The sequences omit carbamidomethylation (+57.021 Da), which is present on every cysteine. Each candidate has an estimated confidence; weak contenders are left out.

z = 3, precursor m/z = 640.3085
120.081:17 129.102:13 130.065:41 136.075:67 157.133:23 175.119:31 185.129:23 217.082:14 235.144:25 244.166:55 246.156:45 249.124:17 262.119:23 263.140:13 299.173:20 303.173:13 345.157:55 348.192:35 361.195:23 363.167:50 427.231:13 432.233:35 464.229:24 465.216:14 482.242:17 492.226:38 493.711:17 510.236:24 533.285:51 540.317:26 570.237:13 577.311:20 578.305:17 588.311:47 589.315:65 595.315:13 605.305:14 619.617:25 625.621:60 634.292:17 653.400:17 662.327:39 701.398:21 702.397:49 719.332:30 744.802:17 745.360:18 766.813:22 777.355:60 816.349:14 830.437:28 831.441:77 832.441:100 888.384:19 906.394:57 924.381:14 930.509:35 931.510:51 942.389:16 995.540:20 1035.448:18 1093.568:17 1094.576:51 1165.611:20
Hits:
1) VAQQLLSGSEEDETAWR 99%
Formula: C81H127N23O31
Theoretical neutral mass: 1917.9068 Da
Precursor error: -1.6 ppm
Bonds covered: 12 of 16
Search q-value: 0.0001
Protein: Probable multifunctional mycocerosic acid synthase membrane-associated Mas (mas, I6Y231)
Protein positions: 1374-1390
Species: Mycobacterium tuberculosis
Precursor neutral mass: 1917.904 Da
Residues the ladder does not order: V1-Q3, S7-S9
Ions assigned: y1 (175.119), y2 (361.195), y3 (432.233), y4 (533.285), y5 (662.327), y6 (777.355), y7 (906.394), y8 (1035.448), b3 (299.173), b4 (427.231), b5 (540.317), b6 (653.400), y7-H2O (888.384)
Probable co-eluting peptide: IAYVEIGVADAR (2+, m/z 638.85): b2 (185.129), y2 (246.156), b3 (348.192), y6 (588.311), y7 (701.398), y8 (830.437)

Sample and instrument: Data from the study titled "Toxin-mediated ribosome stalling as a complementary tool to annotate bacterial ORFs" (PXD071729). This one is from Mycobacterium tuberculosis H37Rv. The digesting enzyme was trypsin. MS used: Orbitrap Eclipse.